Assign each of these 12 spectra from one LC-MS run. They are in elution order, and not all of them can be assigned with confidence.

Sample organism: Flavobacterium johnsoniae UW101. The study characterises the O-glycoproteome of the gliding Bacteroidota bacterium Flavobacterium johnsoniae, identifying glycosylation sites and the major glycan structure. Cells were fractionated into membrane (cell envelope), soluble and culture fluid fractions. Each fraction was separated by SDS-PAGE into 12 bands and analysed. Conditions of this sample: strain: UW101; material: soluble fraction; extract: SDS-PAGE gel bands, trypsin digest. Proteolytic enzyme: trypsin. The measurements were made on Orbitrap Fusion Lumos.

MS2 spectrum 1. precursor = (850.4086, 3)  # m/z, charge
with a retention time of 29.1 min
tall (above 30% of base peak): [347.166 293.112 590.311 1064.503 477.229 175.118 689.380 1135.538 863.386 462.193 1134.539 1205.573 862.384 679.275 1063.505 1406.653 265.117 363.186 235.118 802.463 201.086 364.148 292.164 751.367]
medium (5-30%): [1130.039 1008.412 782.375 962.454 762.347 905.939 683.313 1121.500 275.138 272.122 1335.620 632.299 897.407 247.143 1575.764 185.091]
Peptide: no confident match

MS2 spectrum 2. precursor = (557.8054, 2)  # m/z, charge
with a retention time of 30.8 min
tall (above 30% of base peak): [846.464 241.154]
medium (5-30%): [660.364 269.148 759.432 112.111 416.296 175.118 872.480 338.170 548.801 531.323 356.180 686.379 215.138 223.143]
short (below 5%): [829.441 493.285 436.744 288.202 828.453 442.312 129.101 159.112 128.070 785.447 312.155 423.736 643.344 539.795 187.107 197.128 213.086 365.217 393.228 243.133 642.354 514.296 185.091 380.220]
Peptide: [Delta:H(2)C(2)]-ELSVEDKLR
Confidence: favoured
Peak identities: 128.070 a1 | 159.112 SV-CO internal | 175.118 y1 | 187.107 SV internal | 241.154 a2 | 269.148 b2 | 288.202 y2 | 338.170 b3-H2O | 356.180 b3 | 380.220 y6^2 | 416.296 y3 | 423.736 y7^2 | 514.296 y4-NH3 | 531.323 y4 | 548.801 precursor-H2O^2 | 642.354 y5-H2O | 643.344 y5-NH3 | 660.364 y5 | 759.432 y6 | 828.453 y7-H2O | 829.441 y7-NH3 | 846.464 y7

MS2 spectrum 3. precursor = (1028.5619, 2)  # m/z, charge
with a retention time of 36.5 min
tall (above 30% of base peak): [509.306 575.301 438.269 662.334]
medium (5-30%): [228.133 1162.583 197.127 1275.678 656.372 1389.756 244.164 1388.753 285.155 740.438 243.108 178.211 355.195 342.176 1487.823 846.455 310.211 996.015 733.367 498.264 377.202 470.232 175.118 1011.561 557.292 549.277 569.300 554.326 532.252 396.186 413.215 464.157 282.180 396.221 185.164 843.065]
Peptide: AK[Formyl]GGQVVLLTNTLASPTTEK
Confidence: favoured
Alternatives: [Formyl]-AKGGQVVLLTNTLASPTTEK (outside chance)
Protein's organism: Flavobacterium johnsoniae
Peak identities for the leading candidate: 228.133 b2 | 243.108 GGQ internal | 285.155 b3 | 342.176 b4 | 377.202 y3 | 470.232 b5 | 557.292 y5-H2O | 569.300 b6 | 575.301 y5 | 662.334 y6 | 733.367 y7 | 846.455 y8 | 1162.583 y11 | 1275.678 y12 | 1388.753 y13 | 1389.756 y13 13C | 1487.823 y14

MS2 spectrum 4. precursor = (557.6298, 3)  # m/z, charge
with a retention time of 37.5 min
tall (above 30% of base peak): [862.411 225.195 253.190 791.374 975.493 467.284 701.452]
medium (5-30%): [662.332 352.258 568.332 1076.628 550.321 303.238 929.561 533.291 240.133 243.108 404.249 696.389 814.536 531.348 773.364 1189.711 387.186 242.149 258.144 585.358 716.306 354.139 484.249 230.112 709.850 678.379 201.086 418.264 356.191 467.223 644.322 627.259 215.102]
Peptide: [Delta:H(2)C(2)]-ILVDTQLAEEEKEK
Confidence: probable
Protein's organism: Flavobacterium johnsoniae
Peak identities: 201.086 AE internal | 215.102 VD internal | 225.195 a2 | 230.112 TQ internal | 242.149 QL internal | 253.190 b2 | 258.144 y2-H2O | 352.258 b3 | 387.186 y6-H2O^2 | 404.249 y3 | 467.284 b4 | 533.291 y4 | 550.321 b5-H2O | 568.332 b5 | 644.322 y5-H2O | 662.332 y5 | 678.379 b6-H2O | 696.389 b6 | 709.850 y12^2 | 773.364 y6-H2O | 791.374 y6 | 862.411 y7 | 975.493 y8

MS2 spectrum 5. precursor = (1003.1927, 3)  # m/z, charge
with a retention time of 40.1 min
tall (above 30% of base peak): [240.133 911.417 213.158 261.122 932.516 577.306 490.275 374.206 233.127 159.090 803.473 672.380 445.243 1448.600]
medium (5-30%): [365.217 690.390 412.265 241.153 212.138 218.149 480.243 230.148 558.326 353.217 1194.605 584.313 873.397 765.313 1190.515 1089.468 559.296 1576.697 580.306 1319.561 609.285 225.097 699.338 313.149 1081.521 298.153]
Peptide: no reliable match

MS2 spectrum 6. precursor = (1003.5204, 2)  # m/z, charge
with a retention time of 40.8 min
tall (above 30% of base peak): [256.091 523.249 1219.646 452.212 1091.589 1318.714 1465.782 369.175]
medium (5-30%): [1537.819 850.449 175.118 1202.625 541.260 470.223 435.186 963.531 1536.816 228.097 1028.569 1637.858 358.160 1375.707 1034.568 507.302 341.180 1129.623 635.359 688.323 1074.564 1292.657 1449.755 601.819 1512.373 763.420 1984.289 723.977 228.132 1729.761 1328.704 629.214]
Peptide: [Delta:H(2)C(2)]-DNLTAFVQGAISQQGFKR
Confidence: probable
Protein's organism: Flavobacterium johnsoniae
Peak identities: 175.118 y1 | 228.097 a2 | 228.132 NL internal | 256.091 b2 | 341.180 a3 | 369.175 b3 | 452.212 b4-H2O | 470.223 b4 | 507.302 y4 | 523.249 b5-H2O | 541.260 b5 | 601.819 y11-NH3^2 | 635.359 y5 | 688.323 b6 | 763.420 y6 | 850.449 y7 | 963.531 y8 | 1034.568 y9 | 1074.564 y10-NH3 | 1091.589 y10 | 1202.625 y11-NH3 | 1219.646 y11 | 1318.714 y12 | 1465.782 y13 | 1536.816 y14 | 1537.819 y14 13C | 1637.858 y15

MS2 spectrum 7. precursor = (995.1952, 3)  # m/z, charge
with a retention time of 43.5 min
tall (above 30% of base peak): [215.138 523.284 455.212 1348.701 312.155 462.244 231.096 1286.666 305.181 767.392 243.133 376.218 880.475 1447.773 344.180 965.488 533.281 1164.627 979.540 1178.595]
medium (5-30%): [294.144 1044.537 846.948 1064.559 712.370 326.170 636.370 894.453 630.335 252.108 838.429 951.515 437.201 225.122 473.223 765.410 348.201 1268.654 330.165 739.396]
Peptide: ELSE[Methyl]LAPLHNPAHLVGINVAEEIFASAK
Confidence: probable
Protein's organism: Flavobacterium johnsoniae
Peak identities: 215.138 a2 | 225.122 b2-H2O | 231.096 SE[Methyl] internal | 243.133 b2 | 252.108 HN internal | 305.181 y3 | 312.155 b3-H2O | 326.170 LSE[Methyl]-H2O internal | 330.165 b3 | 344.180 LSE[Methyl] internal | 348.201 PLH internal | 376.218 y4 | 455.212 b4-H2O | 462.244 PLHN internal | 473.223 b4 | 523.284 y5 | 630.335 PLHNPA internal | 636.370 y6 | 712.370 b13^2 | 765.410 y7 | 846.948 b16^2 | 894.453 y8 | 951.515 b18-H2O^2 | 965.488 y9 | 1064.559 y10 | 1178.595 y11 | 1268.654 b12-H2O | 1286.666 b12 | 1348.701 y13 | 1447.773 y14

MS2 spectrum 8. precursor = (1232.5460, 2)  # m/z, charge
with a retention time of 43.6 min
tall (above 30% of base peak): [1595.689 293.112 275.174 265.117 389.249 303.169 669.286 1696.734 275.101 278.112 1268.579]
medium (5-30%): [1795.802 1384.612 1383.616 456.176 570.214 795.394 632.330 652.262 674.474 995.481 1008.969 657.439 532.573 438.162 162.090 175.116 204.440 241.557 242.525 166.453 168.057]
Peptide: [Acetyl]-SYYNVVTPDDIC[Carbamidomethyl]AEYGADTLR
Confidence: favoured
Peak identities: 175.116 y1 | 265.117 a2 | 275.101 b2-H2O | 278.112 YN internal | 293.112 b2 | 389.249 y3 | 438.162 b3-H2O | 456.176 b3 | 570.214 b4 | 632.330 y6 | 652.262 b5-NH3 | 669.286 b5 | 795.394 y7 | 995.481 y9 | 1268.579 y11 | 1383.616 y12 | 1384.612 y12 13C | 1595.689 y14 | 1696.734 y15 | 1795.802 y16

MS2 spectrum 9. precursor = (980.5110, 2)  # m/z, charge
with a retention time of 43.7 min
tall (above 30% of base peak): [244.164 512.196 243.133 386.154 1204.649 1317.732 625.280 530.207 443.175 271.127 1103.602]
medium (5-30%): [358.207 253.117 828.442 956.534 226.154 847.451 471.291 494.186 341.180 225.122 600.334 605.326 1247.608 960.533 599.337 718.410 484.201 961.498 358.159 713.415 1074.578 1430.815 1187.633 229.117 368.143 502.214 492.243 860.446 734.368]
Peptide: [Acetyl]-DLDGSILTFKDIELNPK
Confidence: probable
Protein's organism: Flavobacterium johnsoniae
Peak identities: 226.154 y2-H2O | 229.117 LD internal | 243.133 a2 | 244.164 y2 | 253.117 b2-H2O | 271.127 b2 | 341.180 y3-NH3 | 358.159 a3 | 358.207 y3 | 368.143 b3-H2O | 386.154 b3 | 443.175 b4 | 471.291 y4 | 492.243 TFKD internal | 502.214 a5 | 512.196 b5-H2O | 530.207 b5 | 600.334 y5 | 625.280 b6-H2O | 713.415 y6 | 828.442 y7 | 956.534 y8 | 1103.602 y9 | 1187.633 y10-NH3 | 1204.649 y10 | 1247.608 b11 | 1317.732 y11 | 1430.815 y12

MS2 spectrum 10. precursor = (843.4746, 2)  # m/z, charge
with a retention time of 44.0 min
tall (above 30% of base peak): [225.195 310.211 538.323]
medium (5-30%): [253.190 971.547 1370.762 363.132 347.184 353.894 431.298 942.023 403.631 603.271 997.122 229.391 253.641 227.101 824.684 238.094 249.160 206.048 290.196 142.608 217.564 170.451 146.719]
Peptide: [Delta:H(2)C(2)]-IIGLDISAGM[Oxidation]LEVGKK
Confidence: uncertain
Peak identities: 225.195 a2 | 253.190 b2 | 310.211 b3 | 363.132 SAGM[Oxidation] internal | 431.298 y4 | 538.323 b5 | 971.547 y10-CH4SO

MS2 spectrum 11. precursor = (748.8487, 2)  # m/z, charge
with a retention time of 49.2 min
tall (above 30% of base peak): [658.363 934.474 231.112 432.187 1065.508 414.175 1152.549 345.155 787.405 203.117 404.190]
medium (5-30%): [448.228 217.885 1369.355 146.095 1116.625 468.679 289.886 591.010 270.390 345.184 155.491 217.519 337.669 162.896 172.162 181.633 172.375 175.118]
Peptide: [Delta:H(2)C(2)]-FGNSMFEPLWSR
Confidence: probable
Protein's organism: Flavobacterium johnsoniae
Peak identities: 146.095 a1 | 175.118 y1 | 203.117 a2 | 231.112 b2 | 345.155 b3 | 404.190 a4 | 414.175 b4-H2O | 432.187 b4 | 448.228 y3 | 658.363 y5 | 787.405 y6 | 934.474 y7 | 1065.508 y8 | 1152.549 y9

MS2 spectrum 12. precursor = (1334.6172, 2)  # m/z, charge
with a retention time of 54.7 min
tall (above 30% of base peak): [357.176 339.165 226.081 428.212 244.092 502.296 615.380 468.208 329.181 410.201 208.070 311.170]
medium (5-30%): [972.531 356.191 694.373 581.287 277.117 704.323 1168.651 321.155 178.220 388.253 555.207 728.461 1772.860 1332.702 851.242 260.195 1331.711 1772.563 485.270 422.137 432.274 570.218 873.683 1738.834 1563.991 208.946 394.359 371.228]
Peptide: [Acetyl]-NSLAFEYDYQYM[Oxidation]IDEIINQIK
Confidence: probable
Protein's organism: Flavobacterium johnsoniae
Peak identities: 226.081 b2-H2O | 244.092 b2 | 260.195 y2 | 277.117 FE internal | 329.181 a3 | 339.165 b3-H2O | 356.191 INQ internal | 357.176 b3 | 371.228 y3-NH3 | 388.253 y3 | 410.201 b4-H2O | 428.212 b4 | 485.270 y4-NH3 | 502.296 y4 | 555.207 FEYD internal | 570.218 YDYQ internal | 615.380 y5 | 704.323 b6 | 728.461 y6 | 972.531 y8 | 1168.651 y10-CH4SO | 1331.711 y11-CH4SO